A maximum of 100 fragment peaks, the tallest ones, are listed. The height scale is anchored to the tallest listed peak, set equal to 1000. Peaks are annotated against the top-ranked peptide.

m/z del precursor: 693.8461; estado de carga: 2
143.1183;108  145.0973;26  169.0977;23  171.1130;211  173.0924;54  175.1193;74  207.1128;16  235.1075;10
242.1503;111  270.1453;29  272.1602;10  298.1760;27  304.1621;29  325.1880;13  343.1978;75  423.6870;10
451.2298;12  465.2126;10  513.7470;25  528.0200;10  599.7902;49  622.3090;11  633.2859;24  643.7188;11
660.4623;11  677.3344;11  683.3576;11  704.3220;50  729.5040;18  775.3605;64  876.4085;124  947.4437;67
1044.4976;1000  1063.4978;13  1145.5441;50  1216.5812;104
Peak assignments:
- 175.1193: y1 +R
- 304.1621: y2 +E
- 1044.4976: y10
- 1145.5441: y11 +T
- 242.1503: b2 +LQ
- 343.1978: b3 +T
- 513.7470: y10-18^2
- 325.1880: b3-18
Ranking:
  LQTRAMNPGGGER (confidence 75%)
  something unlisted (confidence 25%)
Measured neutral mass: 1385.678 Da

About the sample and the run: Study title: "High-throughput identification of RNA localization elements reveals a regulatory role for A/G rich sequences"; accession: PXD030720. In terms of species, the sample is from Mus musculus. Recorded for this sample: material: RNA pull-down eluate from differentiated neuronal cell lysate; extract: desthiobiotinylated RNA affinity purification. The protein sample was treated with trypsin for digestion. Source instrument: Q Exactive HF. Charge deconvolution was applied to those fragments whose charge was readable.